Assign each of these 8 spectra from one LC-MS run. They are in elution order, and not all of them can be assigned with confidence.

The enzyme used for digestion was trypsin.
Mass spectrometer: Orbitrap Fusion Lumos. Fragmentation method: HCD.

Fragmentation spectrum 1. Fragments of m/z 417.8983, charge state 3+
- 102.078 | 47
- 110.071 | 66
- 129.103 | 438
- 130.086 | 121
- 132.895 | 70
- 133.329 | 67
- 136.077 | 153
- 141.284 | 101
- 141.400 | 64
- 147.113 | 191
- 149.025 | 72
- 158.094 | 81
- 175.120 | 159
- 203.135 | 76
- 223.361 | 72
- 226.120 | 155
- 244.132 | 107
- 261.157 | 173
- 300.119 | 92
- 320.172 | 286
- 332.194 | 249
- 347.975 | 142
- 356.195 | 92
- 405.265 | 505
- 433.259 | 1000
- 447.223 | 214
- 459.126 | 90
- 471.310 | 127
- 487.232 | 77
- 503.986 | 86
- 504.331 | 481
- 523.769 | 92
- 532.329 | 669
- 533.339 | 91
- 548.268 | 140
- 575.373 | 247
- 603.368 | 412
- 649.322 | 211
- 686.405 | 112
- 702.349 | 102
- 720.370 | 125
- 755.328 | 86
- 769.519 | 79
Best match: RYIVATTDANK
Probability correct: 0.99
Formula: C54H90N16O18 | Explained intensity: 74% | Backbone bonds with an ion: 9 of 10
Ions assigned:
129.103  y1-H2O
130.086  y1-NH3
136.077  immonium Y
147.113  y1
244.132  y2-NH3
261.157  y2
320.172  b2
332.194  y3
405.265  a3
433.259  b3
447.223  y4
504.331  a4
532.329  b4
548.268  y5
575.373  a5
603.368  b5
649.322  y6
686.405  b6-H2O
702.349  y7-H2O
720.370  y7

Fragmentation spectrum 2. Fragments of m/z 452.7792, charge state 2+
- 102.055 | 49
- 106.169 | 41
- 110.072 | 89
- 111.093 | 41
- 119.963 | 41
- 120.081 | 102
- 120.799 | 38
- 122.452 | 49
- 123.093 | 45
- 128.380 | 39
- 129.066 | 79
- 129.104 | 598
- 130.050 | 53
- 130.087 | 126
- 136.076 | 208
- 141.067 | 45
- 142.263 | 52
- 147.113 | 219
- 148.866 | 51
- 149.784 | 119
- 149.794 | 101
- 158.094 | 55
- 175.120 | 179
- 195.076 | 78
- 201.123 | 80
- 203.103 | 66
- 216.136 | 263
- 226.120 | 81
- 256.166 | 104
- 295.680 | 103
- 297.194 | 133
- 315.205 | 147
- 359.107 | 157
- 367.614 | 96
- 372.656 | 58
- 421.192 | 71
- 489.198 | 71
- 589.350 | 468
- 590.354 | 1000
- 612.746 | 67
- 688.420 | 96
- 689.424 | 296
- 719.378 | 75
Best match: KSVVESKK
Probability correct: 0.20
Competing matches: SKVPAFVR via the M+1 peak - 0.15
Another sequence also explains some of the peaks.
Ions assigned, assuming the first:
102.055  immonium E
129.104  y1-H2O
130.087  y1-NH3
147.113  y1
216.136  b2
295.680  y5++
297.194  b3-H2O
315.205  b3
590.354  y5
689.424  y6

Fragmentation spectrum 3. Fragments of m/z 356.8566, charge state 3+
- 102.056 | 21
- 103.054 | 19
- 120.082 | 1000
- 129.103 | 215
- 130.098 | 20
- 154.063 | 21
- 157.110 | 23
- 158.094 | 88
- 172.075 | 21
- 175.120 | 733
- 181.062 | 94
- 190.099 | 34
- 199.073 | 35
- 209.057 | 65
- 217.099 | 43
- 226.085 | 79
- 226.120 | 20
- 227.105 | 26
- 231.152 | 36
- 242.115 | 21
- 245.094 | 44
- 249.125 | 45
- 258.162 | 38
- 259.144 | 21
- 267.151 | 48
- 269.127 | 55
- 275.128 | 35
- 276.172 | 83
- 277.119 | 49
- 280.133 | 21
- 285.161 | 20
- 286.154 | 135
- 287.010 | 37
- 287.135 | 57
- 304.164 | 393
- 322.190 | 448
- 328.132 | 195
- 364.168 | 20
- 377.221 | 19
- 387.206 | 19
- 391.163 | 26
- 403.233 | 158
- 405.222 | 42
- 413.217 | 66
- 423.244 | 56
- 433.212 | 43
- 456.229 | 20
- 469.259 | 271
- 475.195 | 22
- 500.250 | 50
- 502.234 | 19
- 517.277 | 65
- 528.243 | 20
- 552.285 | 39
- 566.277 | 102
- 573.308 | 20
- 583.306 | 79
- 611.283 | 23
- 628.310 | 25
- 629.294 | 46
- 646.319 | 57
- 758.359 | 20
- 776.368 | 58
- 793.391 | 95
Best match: FKFENVER
Probability correct: 0.99
Formula: C49H73N13O14 | Explained intensity: 58% | Backbone bonds with an ion: 6 of 7
Ions assigned:
102.056  immonium E
120.082  immonium F
157.110  y1-H2O
158.094  y1-NH3
175.120  y1
249.125  int FE-CO
258.162  b2-H2O
259.144  y4++
276.172  b2
277.119  int FE
286.154  y2-H2O
287.135  y2-NH3
304.164  y2
391.163  int FEN
403.233  y3
423.244  b3
500.250  y4-NH3
517.277  y4
552.285  b4
628.310  y5-H2O
629.294  y5-NH3
646.319  y5
776.368  y6-NH3
793.391  y6

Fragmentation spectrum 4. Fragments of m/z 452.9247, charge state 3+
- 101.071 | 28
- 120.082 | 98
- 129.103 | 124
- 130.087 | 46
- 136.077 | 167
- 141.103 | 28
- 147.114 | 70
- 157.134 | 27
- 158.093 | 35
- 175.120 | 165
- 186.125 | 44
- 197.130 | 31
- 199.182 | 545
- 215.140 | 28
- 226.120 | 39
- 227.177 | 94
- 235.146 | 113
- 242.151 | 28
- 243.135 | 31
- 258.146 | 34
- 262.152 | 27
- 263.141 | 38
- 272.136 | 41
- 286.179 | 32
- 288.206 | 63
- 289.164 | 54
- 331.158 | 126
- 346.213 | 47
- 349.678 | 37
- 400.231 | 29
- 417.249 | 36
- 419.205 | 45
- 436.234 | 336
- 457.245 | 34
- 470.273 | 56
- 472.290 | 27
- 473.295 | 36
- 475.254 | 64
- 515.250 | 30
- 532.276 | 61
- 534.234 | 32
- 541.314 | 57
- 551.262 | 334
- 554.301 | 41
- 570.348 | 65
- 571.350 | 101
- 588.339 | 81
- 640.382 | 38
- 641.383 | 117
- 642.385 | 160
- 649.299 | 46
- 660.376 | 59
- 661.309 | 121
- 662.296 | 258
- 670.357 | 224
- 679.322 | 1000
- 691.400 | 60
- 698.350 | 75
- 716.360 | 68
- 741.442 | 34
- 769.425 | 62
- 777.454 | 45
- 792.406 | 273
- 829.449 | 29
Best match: ARLEAEVLEAQK
Probability correct: 0.90
Formula: C58H101N17O20 | Explained intensity: 15% | Backbone bonds with an ion: 7 of 11
Ions assigned:
101.071  immonium Q
129.103  y1-H2O
130.087  y1-NH3
147.114  y1
258.146  y2-NH3
262.152  b5-H2O++
346.213  y3
457.245  y4-H2O
470.273  b4
475.254  y4
541.314  b5
588.339  y5
670.357  b6
769.425  b7

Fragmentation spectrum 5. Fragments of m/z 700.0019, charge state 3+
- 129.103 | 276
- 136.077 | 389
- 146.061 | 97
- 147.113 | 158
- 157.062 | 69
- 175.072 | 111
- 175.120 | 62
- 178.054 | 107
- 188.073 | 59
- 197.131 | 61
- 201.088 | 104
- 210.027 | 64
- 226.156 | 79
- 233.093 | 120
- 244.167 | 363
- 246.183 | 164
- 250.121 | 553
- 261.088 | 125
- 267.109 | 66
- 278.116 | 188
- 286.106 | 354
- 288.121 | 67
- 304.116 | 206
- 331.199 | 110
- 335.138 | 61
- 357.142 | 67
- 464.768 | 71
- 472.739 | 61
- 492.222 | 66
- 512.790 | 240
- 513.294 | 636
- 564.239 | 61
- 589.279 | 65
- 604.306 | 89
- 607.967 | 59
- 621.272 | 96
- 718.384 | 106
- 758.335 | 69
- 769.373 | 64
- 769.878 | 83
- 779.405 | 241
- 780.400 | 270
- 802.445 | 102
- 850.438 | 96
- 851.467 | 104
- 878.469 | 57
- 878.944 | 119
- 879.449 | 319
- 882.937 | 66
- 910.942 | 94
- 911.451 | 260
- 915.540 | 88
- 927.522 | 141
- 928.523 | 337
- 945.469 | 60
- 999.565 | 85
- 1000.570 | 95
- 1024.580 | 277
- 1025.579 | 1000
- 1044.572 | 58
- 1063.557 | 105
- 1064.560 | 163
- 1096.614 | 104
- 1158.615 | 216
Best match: NYGPEAHEHPDFIM(ox)LSPK
Probability correct: 0.90
Formula: C94H136N24O29S | Explained intensity: 30% | Backbone bonds with an ion: 8 of 17
Ions assigned:
129.103  y1-H2O
136.077  immonium Y
147.113  y1
226.156  y2-H2O
244.167  y2
250.121  a2
261.088  b2-NH3
278.116  b2
331.199  y3
335.138  b3
769.373  y13++
769.878  y13++ 13C
851.467  y7
878.944  y16-CH4SO++
910.942  y16++
999.565  y9-CH4SO
1000.570  y9-CH4SO 13C
1063.557  y9

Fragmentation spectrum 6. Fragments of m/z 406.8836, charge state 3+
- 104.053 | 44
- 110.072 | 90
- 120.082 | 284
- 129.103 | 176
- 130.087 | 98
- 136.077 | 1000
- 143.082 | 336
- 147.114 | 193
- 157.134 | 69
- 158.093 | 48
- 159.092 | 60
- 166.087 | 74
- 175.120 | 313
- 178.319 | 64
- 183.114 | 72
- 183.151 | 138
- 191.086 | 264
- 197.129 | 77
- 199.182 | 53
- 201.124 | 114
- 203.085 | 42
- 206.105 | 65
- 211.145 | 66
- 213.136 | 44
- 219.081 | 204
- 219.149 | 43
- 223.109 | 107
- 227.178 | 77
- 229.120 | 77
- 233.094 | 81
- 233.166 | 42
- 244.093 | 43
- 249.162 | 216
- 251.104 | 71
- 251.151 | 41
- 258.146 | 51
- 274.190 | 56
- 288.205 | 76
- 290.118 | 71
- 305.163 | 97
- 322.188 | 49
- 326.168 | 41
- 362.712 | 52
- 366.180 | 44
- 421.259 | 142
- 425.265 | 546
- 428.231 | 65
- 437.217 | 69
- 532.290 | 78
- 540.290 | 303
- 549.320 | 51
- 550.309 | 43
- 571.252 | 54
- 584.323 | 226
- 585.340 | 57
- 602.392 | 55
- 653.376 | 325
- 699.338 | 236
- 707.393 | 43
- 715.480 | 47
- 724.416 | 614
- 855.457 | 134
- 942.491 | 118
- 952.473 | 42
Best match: LYSMALDHIR
Probability correct: 0.99
Formula: C54H87N15O15S | Explained intensity: 61% | Backbone bonds with an ion: 8 of 9
Ions assigned:
104.053  immonium M
110.072  immonium H
136.077  immonium Y
158.093  y1-NH3
175.120  y1
191.086  int SM-CO
201.124  int LD-CO
203.085  int MA
213.136  y3++
219.081  int SM
223.109  int YS-CO
229.120  int LD
233.094  int YS-H2O
249.162  a2
251.104  int YS
251.151  int HI
288.205  y2
290.118  int SMA
362.712  y6++
366.180  int LDH
425.265  y3
428.231  y7++
437.217  int ALDH
540.290  y4
653.376  y5
707.393  y6-NH3
724.416  y6
855.457  y7
942.491  y8

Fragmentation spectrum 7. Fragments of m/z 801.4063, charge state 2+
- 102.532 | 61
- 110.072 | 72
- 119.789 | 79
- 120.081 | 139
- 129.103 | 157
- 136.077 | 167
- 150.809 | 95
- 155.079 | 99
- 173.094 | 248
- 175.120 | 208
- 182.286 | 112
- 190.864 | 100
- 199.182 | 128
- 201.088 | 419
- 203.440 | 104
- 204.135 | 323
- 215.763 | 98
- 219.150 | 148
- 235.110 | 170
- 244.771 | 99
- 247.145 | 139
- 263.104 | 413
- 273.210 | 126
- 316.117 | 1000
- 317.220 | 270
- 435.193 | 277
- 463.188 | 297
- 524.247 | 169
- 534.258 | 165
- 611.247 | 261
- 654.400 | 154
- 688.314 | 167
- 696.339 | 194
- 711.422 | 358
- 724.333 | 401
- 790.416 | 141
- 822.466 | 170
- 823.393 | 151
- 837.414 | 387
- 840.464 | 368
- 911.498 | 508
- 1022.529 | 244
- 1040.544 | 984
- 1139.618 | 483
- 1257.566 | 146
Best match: AEDFVEAEGSHIIGK
Probability correct: 0.90
Formula: C70H108N18O25 | Explained intensity: 67% | Backbone bonds with an ion: 10 of 14
Ions assigned:
110.072  immonium H
120.081  immonium F
129.103  y1-H2O
173.094  a2
201.088  b2
204.135  y2
219.150  int FV-CO
235.110  int DF-CO
247.145  int FV
263.104  int DF
316.117  b3
317.220  y3
435.193  a4
463.188  b4
654.400  y6
711.422  y7
822.466  y8-H2O
840.464  y8
911.498  y9
1022.529  y10-H2O
1040.544  y10
1139.618  y11

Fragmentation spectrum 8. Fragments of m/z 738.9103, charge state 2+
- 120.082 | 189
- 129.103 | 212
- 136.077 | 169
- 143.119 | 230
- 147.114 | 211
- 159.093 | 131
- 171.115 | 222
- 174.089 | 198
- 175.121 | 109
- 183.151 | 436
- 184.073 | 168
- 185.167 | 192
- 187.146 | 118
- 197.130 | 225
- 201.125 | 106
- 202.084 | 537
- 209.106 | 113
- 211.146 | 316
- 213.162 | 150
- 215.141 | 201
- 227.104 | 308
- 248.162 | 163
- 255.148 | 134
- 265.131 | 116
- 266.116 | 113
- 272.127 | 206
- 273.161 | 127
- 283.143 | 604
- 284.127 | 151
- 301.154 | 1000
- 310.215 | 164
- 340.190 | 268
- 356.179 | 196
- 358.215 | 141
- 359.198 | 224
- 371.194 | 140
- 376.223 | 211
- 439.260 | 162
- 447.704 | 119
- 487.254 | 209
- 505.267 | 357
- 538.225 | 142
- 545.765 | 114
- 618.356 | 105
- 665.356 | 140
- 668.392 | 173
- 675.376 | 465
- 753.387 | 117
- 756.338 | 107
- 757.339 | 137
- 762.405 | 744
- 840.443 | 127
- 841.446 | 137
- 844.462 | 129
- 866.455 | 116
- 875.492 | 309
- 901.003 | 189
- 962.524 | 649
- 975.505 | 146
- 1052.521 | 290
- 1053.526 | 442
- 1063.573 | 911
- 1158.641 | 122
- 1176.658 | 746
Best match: NSVLTSLSGLEQTK
Probability correct: 0.90
Formula: C62H109N17O24 | Explained intensity: 65% | Backbone bonds with an ion: 12 of 13
Ions assigned:
129.103  y1-H2O
143.119  int GL-CO
147.114  y1
171.115  int GL
174.089  a2
184.073  b2-H2O
185.167  int VL-CO
187.146  int LT-CO
197.130  int LT-H2O
201.125  int SL
202.084  b2
213.162  int VL
215.141  int LT
248.162  y2
273.161  a3
283.143  b3-H2O
284.127  b3-NH3
301.154  b3
358.215  y3-H2O
359.198  y3-NH3
371.194  int LEQ
376.223  y3
487.254  y4-H2O
505.267  y4
618.356  y5
675.376  y6
762.405  y7
841.446  b9-H2O
875.492  y8
962.524  y9
1063.573  y10
1158.641  y11-H2O
1176.658  y11